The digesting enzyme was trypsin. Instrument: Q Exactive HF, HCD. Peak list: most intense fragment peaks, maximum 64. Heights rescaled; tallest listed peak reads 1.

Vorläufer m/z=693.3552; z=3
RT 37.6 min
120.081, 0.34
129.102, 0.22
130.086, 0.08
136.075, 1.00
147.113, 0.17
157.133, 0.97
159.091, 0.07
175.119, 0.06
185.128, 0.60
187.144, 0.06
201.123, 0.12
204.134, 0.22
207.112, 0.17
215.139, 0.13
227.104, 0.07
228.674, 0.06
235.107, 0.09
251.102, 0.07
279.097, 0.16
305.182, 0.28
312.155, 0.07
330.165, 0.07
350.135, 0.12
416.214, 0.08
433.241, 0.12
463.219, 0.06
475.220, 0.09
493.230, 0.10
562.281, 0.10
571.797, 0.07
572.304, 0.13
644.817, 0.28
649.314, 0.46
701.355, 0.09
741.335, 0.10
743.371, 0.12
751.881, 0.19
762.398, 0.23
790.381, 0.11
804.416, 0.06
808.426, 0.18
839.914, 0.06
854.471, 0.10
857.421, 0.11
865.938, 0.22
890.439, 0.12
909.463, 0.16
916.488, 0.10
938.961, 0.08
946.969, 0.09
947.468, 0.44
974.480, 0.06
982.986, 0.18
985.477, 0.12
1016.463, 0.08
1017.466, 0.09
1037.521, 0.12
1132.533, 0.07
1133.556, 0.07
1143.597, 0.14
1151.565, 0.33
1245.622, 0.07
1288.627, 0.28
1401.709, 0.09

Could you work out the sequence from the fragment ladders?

Precursor: m/z 693.3552; charge: 3+; neutral mass: 2077.044 Da.

We read the y series from the C-terminus, starting from water plus a proton (19.018):
y1 147.113: +128.095 = K
y2 204.134: +57.021 = G
y3 305.182: +101.048 = T
y4 433.241: +128.059 = Q
y5 562.281: +129.040 = E
y6 649.314: +87.033 = S
y7 762.398: +113.084 = L/I
y8 909.463: +147.065 = F
y9 1037.521: +128.058 = Q
y10 1151.565: +114.044 = N
y11 1288.627: +137.062 = H
y12 1401.709: +113.082 = L/I
Mass difference, last y ion to MH+: 676.34 = an unassigned stretch

Here is the b series, read from the N-terminus and starting from a proton (1.007):
b2 185.128: +184.121 = a gap that fits A + L/I (order open)
b4 463.219: +278.091 = a gap that fits D + Y, or F + M, or M + M(+15.99) (order open)

Joining the ladders at b 463.219 and y 1401.709: 214.13 = a gap that fits L/I + T (order open)

Partial sequence: {184.121}{278.091}{214.13}LHNQFLSEQTGK. Read L as L or I.

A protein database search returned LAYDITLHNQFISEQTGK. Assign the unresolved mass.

LA accounts for the 184.121 gap (calc. 184.121).
YD accounts for the 278.091 gap (calc. 278.090).
IT accounts for the 214.13 gap (calc. 214.132).
The peptide's calculated mass is 2077.048 Da.

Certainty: 0.99
Interpreted peaks: 147.113 y1; 204.134 y2; 305.182 y3; 433.241 y4; 562.281 y5; 649.314 y6; 762.398 y7; 909.463 y8; 1037.521 y9; 1151.565 y10; 1288.627 y11; 644.817 y11++; 1401.709 y12; 701.355 y12++; 751.881 y13++; 808.426 y14++; 865.938 y15++; 947.468 y16++; 982.986 y17++; 185.128 b2; 463.219 b4; 129.102 y1-H2O; 130.086 y1-NH3; 416.214 y4-NH3; 1133.556 y10-H2O; 743.371 y13-NH3++; 857.421 y15-NH3++; 938.961 y16-NH3++; 974.480 y17-NH3++; 157.133 a2; 187.144 internal IT-CO; 201.123 internal IS; 207.112 internal AY-CO; 215.139 internal IT; 235.107 internal AY; 251.102 internal YD-CO; 279.097 internal YD; 312.155 internal DIT-H2O; 330.165 internal DIT; 350.135 internal AYD; 493.230 internal YDIT; 120.081 imm F; 136.075 imm Y